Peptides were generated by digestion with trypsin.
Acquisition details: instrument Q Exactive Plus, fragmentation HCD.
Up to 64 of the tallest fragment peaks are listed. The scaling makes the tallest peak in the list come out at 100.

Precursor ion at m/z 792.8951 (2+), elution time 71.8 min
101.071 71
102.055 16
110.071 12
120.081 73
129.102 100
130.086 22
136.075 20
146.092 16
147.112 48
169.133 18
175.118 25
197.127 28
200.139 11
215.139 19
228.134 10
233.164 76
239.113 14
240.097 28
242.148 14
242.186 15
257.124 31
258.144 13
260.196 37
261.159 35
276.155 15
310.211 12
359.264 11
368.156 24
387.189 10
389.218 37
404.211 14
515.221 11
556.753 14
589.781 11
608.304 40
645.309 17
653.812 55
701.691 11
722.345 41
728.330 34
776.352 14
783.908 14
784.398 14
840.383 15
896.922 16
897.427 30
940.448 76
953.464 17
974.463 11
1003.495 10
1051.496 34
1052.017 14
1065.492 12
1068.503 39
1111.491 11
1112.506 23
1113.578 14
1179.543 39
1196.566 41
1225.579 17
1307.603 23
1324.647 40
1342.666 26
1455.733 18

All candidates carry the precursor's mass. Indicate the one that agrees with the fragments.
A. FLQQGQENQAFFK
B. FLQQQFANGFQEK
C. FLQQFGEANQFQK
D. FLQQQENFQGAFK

Choice B, FLQQQFANGFQEK.

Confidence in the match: 99%
Ion assignments:
129.102: y1-H2O
940.448: y8
233.164: a2
120.081: Imm-F
101.071: Imm-Q
653.812: y11-H2O²⁺
147.112: y1
722.345: y6
1196.566: y10
608.304: y5
1068.503: y9
1179.543: y10-NH3
389.218: b3
261.159: b2
257.124: internal-QQ
1307.603: y11-NH3
130.086: y1-NH3
102.055: Imm-E
276.155: y2
242.148: internal-LQ
776.352: y7-NH3
404.211: y3
258.144: y2-H2O
589.781: y10-H2O²⁺
387.189: y3-NH3